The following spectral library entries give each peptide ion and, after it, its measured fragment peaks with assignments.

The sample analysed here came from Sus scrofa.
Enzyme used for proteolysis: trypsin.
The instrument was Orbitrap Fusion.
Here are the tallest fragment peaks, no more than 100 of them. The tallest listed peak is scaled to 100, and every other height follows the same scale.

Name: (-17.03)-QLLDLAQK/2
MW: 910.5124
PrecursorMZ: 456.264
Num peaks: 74
101.07 4 immonium Q
110.07 2
120.08 5
129.07 4
129.10 11 y1-H2O
130.09 16 y1-NH3
135.85 1
141.07 3
143.12 2
147.11 32 y1
173.46 9
173.47 60
173.51 8
175.12 3
183.08 3
183.11 7
185.13 2 internal LA
190.55 2
197.13 42 a2
200.10 8 internal AQ
201.12 18 internal LD-CO
225.12 10 b2
229.12 40 internal LD
239.15 3
240.13 6
257.16 14 y2-H2O
258.14 23 y2-NH3
275.17 20 y2
278.62 2
283.18 2
300.16 8 internal DLA
310.21 6 a3
311.17 7
313.19 4 internal LAQ
317.18 3
329.18 3 y3-NH3
335.70 4
338.21 19 b3
342.20 3 internal LLD
344.20 5 y6²⁺
345.22 3
346.21 55 y3
353.81 2
354.14 3
355.84 2
407.23 18
409.51 4
418.23 3
425.24 5 a4
428.22 3 internal DLAQ
442.27 5 y4-NH3
453.23 37 b4
458.31 2
459.29 55 y4
472.28 3
479.88 2
480.04 3
483.18 2
503.17 2
517.30 4
548.24 10
556.31 4 y5-H2O
557.30 14 y5-NH3
558.29 3
566.31 3 b5
566.77 2
570.95 2
574.32 100 y5
576.15 3
583.78 4
584.30 3
590.78 7
670.38 4 y6-NH3
687.40 19 y6
Confidence: very strong

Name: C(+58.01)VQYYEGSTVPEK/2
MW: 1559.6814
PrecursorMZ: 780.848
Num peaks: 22
173.34 8
173.44 19
173.46 37
173.47 100
173.50 34
226.54 9
233.10 48 a2
261.09 13 b2
373.21 97 y3
389.15 39 b3
480.08 15
521.13 10
624.93 10
641.80 13 y11-H2O²⁺
717.38 24 y7
846.42 23 y8
874.30 12
1000.35 14
1009.49 50 y9
1172.55 39 y10
1172.85 16
1534.10 12
Confidence: very strong